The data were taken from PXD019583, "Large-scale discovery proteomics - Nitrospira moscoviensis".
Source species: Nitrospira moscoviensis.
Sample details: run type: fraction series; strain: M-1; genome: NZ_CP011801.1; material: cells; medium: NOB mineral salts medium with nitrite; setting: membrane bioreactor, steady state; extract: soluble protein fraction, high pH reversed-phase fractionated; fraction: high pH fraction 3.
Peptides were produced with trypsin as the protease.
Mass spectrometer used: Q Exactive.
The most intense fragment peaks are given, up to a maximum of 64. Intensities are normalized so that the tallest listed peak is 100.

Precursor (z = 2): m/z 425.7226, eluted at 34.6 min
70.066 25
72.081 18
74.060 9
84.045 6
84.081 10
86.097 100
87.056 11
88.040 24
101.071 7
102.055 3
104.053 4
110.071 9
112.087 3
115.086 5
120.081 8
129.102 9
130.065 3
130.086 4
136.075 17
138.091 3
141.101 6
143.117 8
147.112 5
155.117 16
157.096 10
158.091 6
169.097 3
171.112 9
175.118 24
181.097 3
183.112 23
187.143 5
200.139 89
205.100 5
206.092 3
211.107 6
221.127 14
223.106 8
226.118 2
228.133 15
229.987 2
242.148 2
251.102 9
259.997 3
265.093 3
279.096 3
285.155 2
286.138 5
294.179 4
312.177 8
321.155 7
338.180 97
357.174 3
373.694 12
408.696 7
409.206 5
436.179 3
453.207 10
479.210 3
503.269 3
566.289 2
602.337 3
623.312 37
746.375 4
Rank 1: NLGIDYR
Certainty: 99%
Next best: none
Formula: C37H59N11O12; Monoisotopic mass: 849.4345 Da; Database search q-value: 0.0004; Measured neutral mass: 849.431 Da; Residues the ladder does not order: N1-L2
Explained peaks: 86.097 is immonium L/I, 87.056 is a1, 88.040 is immonium D, 112.087 is immonium R-17, 136.075 is immonium Y, 143.117 is internal LG-28, 158.091 is y1-17, 171.112 is internal LG, 175.118 is y1, 200.139 is a2, 211.107 is b2-17, 228.133 is b2, 251.102 is internal DY-28, 279.096 is internal DY, 285.155 is b3, 286.138 is internal GID, 321.155 is y2-17, 338.180 is y2, 436.179 is y3-17, 453.207 is y3, 566.289 is y4, 623.312 is y5